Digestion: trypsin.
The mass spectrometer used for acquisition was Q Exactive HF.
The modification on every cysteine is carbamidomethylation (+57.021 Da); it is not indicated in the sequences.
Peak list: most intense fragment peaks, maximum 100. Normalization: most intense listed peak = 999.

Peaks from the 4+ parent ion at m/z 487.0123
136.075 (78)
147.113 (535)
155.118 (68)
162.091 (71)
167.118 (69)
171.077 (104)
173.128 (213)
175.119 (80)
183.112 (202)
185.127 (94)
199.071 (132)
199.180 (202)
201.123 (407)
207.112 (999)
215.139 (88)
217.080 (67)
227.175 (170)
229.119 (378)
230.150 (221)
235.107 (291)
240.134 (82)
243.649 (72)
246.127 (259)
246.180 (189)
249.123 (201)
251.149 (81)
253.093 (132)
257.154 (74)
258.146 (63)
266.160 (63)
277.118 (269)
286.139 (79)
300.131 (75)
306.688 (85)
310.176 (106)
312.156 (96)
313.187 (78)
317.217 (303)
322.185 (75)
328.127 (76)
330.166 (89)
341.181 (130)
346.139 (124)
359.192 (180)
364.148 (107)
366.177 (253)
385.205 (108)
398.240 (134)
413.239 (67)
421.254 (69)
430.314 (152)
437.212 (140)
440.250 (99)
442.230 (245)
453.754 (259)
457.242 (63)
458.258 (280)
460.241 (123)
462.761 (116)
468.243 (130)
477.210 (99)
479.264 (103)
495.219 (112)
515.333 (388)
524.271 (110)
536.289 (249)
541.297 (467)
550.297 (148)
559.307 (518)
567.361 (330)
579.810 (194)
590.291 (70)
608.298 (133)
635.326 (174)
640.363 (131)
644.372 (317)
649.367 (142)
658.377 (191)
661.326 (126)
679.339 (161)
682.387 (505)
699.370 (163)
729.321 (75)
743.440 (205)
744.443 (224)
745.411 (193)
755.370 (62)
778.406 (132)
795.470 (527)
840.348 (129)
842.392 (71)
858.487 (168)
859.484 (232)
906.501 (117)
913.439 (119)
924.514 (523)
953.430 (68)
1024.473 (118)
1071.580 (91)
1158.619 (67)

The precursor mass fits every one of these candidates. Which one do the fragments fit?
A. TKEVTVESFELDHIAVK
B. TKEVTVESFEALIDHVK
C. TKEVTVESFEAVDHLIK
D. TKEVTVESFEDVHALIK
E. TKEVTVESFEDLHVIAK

Answer: A
The matched b and y ions number 18 for A, 15 for B, 15 for C, 14 for D and 15 for E.

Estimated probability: 0.99
Labelled peaks: 147.113 is y1, 230.150 is b2, 246.180 is y2, 312.156 is internal EVT-H2O, 317.217 is y3, 322.185 is internal HIA, 330.166 is internal EVT, 341.181 is b3-H2O, 346.139 is internal ESF-H2O, 359.192 is b3, 364.148 is internal ESF, 366.177 is internal LDH, 385.205 is b7-H2O^2, 398.240 is y7^2, 421.254 is internal HIAV, 437.212 is internal DHIA, 440.250 is b4-H2O, 453.754 is y8-H2O^2, 458.258 is b4, 462.761 is y8^2, 479.264 is internal LDHI, 495.219 is internal ELDH, 536.289 is y9^2, 541.297 is b5-H2O, 559.307 is b5, 567.361 is y5, 579.810 is y10^2, 635.326 is y11-H2O^2, 640.363 is b6-H2O, 658.377 is b6, 682.387 is y6, 795.470 is y7, 906.501 is y8-H2O, 924.514 is y8, 1071.580 is y9, 1158.619 is y10